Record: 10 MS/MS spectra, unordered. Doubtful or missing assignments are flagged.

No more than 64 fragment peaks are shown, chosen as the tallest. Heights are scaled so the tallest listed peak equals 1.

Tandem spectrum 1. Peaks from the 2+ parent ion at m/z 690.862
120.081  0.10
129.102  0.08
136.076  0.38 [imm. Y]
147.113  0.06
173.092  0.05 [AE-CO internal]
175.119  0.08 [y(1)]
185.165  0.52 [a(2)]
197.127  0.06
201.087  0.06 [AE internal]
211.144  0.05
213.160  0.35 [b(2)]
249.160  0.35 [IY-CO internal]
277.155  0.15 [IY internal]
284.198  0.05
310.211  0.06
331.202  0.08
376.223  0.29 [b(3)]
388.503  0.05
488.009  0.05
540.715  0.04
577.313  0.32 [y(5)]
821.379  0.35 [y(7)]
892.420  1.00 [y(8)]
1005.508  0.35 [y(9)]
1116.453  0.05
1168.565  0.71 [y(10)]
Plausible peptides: {"VIYIAEDSAMLR": "98%"}
Modifications: none
Theoretical neutral mass: 1379.7119 Da
Share of listed intensity explained: 87%
Backbone bonds with an ion: 6 of 11
Observed mass: 1379.709 Da

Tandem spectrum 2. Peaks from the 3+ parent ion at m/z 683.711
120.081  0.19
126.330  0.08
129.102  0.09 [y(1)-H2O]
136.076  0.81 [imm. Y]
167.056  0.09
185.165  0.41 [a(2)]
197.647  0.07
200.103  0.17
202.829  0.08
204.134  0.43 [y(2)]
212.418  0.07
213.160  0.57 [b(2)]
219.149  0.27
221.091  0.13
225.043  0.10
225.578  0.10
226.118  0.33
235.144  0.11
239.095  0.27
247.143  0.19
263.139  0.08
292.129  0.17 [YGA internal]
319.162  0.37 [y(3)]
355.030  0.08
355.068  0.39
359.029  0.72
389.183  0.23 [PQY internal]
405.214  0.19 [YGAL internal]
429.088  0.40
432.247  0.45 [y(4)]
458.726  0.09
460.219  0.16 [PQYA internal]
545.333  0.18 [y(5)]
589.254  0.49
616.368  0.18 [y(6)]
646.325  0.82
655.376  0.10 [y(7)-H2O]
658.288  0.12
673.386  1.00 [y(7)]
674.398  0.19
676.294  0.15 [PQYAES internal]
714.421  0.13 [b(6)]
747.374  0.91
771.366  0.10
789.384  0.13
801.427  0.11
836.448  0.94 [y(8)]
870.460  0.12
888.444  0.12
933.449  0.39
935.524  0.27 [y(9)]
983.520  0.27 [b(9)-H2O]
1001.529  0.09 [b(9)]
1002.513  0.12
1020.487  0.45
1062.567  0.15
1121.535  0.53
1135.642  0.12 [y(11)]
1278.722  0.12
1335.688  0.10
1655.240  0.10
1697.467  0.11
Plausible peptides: {"VLLPQYAESLVYGALLDGK": "99%"}
Modifications: none
Theoretical neutral mass: 2048.1194 Da
Share of listed intensity explained: 44%
Backbone bonds with an ion: 12 of 18
Observed mass: 2048.111 Da

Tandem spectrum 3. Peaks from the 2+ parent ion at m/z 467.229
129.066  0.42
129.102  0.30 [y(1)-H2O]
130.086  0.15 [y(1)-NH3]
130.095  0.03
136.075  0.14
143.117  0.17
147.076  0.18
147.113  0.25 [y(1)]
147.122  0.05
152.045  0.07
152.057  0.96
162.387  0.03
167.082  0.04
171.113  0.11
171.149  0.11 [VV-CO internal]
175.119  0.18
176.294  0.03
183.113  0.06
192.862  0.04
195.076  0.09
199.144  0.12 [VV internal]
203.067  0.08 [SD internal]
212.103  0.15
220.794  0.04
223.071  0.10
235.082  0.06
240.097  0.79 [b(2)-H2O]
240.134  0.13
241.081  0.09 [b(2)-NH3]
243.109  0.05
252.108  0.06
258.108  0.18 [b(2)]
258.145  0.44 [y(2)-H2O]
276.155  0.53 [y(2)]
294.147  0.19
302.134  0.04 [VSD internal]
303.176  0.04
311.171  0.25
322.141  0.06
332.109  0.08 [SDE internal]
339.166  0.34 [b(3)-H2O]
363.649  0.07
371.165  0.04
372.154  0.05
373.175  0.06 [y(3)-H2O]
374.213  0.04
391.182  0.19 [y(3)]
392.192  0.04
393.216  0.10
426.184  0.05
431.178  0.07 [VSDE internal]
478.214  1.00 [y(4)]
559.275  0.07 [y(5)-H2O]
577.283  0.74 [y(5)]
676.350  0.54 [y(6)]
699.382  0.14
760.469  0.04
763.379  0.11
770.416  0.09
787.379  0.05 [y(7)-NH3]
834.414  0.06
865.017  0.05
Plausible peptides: {"EQVVSDEK": "99%"}
Modifications: none
Theoretical neutral mass: 932.4451 Da
Share of listed intensity explained: 58%
Backbone bonds with an ion: 6 of 7
Observed mass: 932.443 Da

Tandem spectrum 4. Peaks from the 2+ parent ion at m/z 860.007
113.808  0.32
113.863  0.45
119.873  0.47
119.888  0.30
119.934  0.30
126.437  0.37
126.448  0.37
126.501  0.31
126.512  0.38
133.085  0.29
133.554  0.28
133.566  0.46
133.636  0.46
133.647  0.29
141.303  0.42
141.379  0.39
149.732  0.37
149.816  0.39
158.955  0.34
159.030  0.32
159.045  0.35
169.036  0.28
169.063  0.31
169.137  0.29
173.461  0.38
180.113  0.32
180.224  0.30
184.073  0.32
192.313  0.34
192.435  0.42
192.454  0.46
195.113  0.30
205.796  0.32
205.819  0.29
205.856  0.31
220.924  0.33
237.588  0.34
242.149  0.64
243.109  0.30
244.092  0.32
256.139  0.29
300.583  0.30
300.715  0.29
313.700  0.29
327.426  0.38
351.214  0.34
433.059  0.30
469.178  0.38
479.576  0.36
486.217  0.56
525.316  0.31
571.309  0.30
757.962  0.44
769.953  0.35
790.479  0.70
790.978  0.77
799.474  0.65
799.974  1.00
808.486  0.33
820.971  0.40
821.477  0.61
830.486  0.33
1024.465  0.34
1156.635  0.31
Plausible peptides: none found
Observed mass: 1717.999 Da

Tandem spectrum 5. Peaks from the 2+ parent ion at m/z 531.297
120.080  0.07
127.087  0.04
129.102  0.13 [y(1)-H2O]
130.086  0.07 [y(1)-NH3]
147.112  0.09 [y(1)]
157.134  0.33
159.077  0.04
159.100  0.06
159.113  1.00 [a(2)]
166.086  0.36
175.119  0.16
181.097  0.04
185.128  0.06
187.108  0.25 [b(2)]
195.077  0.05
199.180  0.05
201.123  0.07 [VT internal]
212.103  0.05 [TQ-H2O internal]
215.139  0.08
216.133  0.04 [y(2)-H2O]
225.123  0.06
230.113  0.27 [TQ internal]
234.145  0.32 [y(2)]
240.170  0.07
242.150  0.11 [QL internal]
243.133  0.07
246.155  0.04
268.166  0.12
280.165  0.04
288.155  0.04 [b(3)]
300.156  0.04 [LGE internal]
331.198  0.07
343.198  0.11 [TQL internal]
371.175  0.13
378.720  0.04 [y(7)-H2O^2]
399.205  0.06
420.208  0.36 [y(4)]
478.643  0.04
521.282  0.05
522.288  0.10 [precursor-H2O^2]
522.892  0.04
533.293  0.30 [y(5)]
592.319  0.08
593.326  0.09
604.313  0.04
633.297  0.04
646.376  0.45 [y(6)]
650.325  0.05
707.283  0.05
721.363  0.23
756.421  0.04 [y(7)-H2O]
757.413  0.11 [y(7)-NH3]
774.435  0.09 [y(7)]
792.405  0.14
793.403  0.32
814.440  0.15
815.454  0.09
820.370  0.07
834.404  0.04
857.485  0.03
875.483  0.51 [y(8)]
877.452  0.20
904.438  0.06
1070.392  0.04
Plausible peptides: {"SVTQLLGESK": "98%"}
Modifications: none
Theoretical neutral mass: 1060.5764 Da
Share of listed intensity explained: 55%
Backbone bonds with an ion: 7 of 9
Observed mass: 1060.579 Da

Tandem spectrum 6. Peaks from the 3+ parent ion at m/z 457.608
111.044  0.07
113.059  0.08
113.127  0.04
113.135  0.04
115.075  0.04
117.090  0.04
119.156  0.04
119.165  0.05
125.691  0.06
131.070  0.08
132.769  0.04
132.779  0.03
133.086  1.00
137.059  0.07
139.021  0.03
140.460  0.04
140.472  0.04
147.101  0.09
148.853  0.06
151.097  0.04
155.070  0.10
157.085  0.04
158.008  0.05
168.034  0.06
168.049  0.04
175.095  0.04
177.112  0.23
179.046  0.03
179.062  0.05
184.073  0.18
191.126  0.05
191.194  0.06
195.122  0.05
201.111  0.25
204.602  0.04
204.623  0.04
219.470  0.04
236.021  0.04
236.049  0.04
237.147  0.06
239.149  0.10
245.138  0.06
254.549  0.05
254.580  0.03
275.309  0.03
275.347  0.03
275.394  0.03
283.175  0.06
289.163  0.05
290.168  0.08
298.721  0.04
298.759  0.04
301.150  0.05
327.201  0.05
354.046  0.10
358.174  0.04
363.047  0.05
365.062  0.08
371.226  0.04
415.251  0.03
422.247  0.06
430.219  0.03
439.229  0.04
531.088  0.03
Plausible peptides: unassigned
Observed mass: 1369.802 Da

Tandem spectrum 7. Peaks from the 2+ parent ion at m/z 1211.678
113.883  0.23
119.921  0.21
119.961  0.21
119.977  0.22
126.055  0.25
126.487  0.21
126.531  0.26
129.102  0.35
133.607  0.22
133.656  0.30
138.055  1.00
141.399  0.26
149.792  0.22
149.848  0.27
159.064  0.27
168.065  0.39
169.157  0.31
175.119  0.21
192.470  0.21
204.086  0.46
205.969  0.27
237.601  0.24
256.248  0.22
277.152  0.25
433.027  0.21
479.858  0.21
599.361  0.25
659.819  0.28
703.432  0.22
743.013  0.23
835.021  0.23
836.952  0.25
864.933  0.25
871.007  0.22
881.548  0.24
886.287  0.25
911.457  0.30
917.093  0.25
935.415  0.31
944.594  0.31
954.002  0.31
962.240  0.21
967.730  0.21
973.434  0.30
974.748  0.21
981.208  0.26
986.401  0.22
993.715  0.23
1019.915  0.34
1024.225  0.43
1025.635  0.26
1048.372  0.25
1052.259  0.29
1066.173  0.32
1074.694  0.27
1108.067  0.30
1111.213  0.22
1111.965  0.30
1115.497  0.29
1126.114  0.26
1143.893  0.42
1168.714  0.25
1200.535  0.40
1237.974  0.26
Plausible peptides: unidentified
Observed mass: 2421.341 Da

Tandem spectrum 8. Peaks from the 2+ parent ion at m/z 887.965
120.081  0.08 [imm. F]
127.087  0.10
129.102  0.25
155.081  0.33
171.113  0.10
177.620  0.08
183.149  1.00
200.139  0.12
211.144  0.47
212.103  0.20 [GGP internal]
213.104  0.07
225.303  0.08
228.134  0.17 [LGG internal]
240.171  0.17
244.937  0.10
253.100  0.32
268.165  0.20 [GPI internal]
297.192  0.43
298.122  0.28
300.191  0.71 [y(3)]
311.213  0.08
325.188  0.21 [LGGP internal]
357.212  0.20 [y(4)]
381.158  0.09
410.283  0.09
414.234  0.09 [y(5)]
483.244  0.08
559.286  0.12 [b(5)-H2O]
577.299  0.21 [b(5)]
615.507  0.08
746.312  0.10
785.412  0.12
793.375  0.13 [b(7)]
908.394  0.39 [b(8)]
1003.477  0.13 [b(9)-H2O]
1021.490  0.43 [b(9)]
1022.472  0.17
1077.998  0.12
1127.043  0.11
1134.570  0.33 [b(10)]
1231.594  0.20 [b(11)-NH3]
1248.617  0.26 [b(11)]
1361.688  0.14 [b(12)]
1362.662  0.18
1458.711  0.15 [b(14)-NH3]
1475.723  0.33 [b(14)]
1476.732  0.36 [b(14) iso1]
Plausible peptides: {"KFDSVSEDIINLGGPIA": "99%"}
Modifications: none
Theoretical neutral mass: 1773.9149 Da
Share of listed intensity explained: 50%
Backbone bonds with an ion: 9 of 16
Observed mass: 1773.915 Da

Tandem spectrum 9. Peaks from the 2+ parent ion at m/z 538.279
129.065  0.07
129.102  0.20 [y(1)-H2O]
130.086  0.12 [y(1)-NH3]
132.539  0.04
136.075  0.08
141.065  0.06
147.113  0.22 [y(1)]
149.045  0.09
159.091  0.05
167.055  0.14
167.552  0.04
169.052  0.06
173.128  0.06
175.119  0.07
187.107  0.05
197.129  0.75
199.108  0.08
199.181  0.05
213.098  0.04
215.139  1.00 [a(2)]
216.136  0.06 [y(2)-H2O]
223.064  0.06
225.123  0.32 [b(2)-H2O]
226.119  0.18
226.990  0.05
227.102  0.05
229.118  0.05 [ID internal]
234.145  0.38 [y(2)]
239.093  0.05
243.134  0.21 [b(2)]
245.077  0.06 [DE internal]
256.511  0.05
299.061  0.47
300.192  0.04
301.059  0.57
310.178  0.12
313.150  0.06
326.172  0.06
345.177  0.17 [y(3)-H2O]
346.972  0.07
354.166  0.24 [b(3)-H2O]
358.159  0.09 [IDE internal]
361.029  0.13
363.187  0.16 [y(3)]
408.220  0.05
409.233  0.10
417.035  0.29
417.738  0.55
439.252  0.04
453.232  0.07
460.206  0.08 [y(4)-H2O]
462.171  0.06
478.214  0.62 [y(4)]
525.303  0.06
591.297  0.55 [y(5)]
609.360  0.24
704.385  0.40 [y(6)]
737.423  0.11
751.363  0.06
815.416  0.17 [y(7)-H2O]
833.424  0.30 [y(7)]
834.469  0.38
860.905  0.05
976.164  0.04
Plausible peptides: {"ELELIDESK": "99%"}
Modifications: none
Theoretical neutral mass: 1074.5445 Da
Share of listed intensity explained: 48%
Backbone bonds with an ion: 7 of 8
Observed mass: 1074.543 Da

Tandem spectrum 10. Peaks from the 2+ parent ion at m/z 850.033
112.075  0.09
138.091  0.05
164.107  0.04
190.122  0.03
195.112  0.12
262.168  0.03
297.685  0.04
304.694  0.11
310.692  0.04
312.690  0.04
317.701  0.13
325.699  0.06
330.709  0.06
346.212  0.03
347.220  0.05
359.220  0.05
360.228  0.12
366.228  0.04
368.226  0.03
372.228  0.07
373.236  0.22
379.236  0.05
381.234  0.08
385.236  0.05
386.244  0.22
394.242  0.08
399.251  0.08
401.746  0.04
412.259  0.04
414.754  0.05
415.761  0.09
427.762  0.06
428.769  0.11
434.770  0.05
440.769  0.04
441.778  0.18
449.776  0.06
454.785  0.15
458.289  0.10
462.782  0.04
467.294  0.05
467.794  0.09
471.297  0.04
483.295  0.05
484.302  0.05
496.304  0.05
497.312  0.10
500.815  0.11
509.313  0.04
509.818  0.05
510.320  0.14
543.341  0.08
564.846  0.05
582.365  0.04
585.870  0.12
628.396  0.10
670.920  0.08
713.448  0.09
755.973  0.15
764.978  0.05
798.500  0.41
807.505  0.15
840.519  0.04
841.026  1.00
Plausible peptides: no reliable match
Observed mass: 1698.051 Da

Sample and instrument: Proteins were cut into peptides with trypsin. For these measurements the instrument was Q Exactive HF and fragmentation was done by HCD.